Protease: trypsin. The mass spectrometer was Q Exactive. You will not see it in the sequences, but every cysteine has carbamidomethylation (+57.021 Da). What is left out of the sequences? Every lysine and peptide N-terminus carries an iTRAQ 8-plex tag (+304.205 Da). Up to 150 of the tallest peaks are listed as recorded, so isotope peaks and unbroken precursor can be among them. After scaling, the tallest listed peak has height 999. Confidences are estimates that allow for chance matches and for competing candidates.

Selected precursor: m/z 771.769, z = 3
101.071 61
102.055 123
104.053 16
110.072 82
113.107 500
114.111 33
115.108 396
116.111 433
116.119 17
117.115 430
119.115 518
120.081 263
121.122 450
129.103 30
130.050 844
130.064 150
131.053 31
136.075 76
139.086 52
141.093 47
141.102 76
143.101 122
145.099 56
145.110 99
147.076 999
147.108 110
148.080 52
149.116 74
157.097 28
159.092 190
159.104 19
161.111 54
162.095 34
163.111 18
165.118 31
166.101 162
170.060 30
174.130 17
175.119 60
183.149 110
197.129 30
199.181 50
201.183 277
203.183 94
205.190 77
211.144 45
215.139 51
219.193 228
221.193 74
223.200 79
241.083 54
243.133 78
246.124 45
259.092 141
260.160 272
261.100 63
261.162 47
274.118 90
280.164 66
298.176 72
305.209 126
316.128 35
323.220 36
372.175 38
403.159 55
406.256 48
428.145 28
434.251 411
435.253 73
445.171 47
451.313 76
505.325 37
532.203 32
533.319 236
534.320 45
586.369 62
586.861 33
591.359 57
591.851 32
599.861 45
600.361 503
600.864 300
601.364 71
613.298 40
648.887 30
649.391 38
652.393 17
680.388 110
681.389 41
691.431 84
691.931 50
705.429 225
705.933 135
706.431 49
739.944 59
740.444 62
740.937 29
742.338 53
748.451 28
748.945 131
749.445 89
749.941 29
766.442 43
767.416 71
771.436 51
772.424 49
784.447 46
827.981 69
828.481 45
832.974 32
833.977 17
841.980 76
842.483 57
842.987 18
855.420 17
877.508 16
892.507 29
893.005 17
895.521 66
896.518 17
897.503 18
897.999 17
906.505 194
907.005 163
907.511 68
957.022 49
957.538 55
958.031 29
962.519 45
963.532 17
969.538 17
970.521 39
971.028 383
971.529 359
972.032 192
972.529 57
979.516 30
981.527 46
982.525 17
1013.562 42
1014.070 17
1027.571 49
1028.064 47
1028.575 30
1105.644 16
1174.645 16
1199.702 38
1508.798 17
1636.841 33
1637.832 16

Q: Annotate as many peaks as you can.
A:
- 147.076: y(1) +Q
- 260.160: y(2) +L
- 434.251: b(1) +E
- 533.319: b(2) +V
- 680.388: b(3) +F
- 767.416: b(4) +S
- 1199.702: b(5) +K
- 600.361: b(5)++
- 648.887: b(6)++ +P
- 705.429: b(7)++ +I
- 748.945: b(8)++ +S
- 841.980: b(9)++ +W
- 906.505: b(10)++ +E
- 971.028: b(11)++ +E
- 1027.571: b(12)++ +L
- 130.050: y(1)-NH3
- 243.133: y(2)-NH3
- 591.359: b(5)-H2O++
- 591.851: b(5)-NH3++
- 739.944: b(8)-H2O++
- 832.974: b(9)-H2O++
- 897.503: b(10)-H2O++
- 962.519: b(11)-NH3++
- 406.256: a(1)
- 505.325: a(2)
- 652.393: a(3)
- 183.149: PI-CO internal
- 211.144: PI internal
- 246.124: SW-CO internal
- 259.092: EE internal
- 274.118: SW internal
- 280.164: PIS-H2O internal
- 298.176: PIS internal
- 316.128: WE internal
- 372.175: EEL internal
- 403.159: SWE internal
- 445.171: WEE internal
- 532.203: SWEE internal
- 613.298: PISWE internal
- 742.338: PISWEE internal
- 101.071: immonium Q
- 102.055: immonium E
- 159.092: immonium W
- 305.209: whole tag
- 113.107: reporter ion
- 114.111: reporter ion
- 115.108: reporter ion
- 116.111: reporter ion
- 116.119: reporter ion
- 117.115: reporter ion
- 119.115: reporter ion
- 121.122: reporter ion
- 131.053: y(1)-NH3 isotope
- 148.080: y(1) isotope
- 261.162: y(2) isotope
- 435.253: b(1) isotope
- 534.320: b(2) isotope
- 600.864: b(5)++ isotope
- 601.364: b(5)++ 2nd isotope
- 649.391: b(6)++ isotope
- 681.389: b(3) isotope
- 705.933: b(7)++ isotope
- 706.431: b(7)++ 2nd isotope
- 740.444: b(8)-H2O++ isotope
- 749.445: b(8)++ isotope
- 749.941: b(8)++ 2nd isotope
- 842.483: b(9)++ isotope
- 842.987: b(9)++ 2nd isotope
- 897.999: b(10)-H2O++ isotope
- 907.005: b(10)++ isotope
- 907.511: b(10)++ 2nd isotope
- 971.529: b(11)++ isotope
- 972.032: b(11)++ 2nd isotope
- 972.529: b(11)++ 3rd isotope
- 1028.064: b(12)++ isotope
- 1028.575: b(12)++ 2nd isotope

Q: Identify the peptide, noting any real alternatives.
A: EVFSKPISWEELLQ [99%]